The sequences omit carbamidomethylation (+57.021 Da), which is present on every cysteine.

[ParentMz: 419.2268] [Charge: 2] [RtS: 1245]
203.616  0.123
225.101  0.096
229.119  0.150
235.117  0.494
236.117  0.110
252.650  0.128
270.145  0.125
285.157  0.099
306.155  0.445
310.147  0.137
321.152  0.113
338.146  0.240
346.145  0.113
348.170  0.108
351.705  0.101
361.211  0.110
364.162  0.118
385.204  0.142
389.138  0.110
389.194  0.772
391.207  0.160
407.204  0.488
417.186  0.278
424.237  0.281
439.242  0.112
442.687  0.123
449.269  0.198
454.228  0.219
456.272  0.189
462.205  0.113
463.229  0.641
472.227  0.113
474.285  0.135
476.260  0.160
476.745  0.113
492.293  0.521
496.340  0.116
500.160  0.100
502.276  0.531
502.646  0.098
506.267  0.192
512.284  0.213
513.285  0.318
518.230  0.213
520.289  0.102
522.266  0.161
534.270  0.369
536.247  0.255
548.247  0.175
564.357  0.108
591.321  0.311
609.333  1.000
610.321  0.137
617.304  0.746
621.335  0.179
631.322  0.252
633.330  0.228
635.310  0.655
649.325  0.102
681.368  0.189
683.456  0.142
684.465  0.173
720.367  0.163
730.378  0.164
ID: VEPHATIA - 0.98
Modified residues: none | Chemical formula: C37H60N10O12 | Precursor error: -0.2 ppm | Intensity explained: 37% | Backbone bonds with an ion: 5 of 7 | From protein: Very-long-chain enoyl-CoA reductase (TECR, Q9NZ01) | Residues: 23-30 | Protein's organism: Homo sapiens | Observed mass: 836.439 Da | Order not fixed by the main ion series: V1-E2, I7-A8
Annotation: y(6) = 609.333 | b(6)-18 = 617.304 | b(6) = 635.310 | b(4) = 463.229 | PHAT internal = 407.204 | PHA internal = 306.155 | b(5) = 534.270 | y(6)-18 = 591.321 | y(5) = 512.284 | b(7)-18 = 730.378 | y(7)-18 = 720.367 | b(2) = 229.119 | EPH internal = 364.162 | PHATI internal = 520.289

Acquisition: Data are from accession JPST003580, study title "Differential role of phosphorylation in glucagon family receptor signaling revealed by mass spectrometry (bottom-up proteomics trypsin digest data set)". The analysed material came from Homo sapiens. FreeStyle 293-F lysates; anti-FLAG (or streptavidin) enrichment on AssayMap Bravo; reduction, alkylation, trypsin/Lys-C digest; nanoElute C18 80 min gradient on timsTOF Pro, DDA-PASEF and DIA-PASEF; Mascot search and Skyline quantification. Sample details: strain: FreeStyle 293-F; material: cells; treatment: glucagon (1-29); dose: 1 µM; time: 10 min. Protease for the digest: trypsin.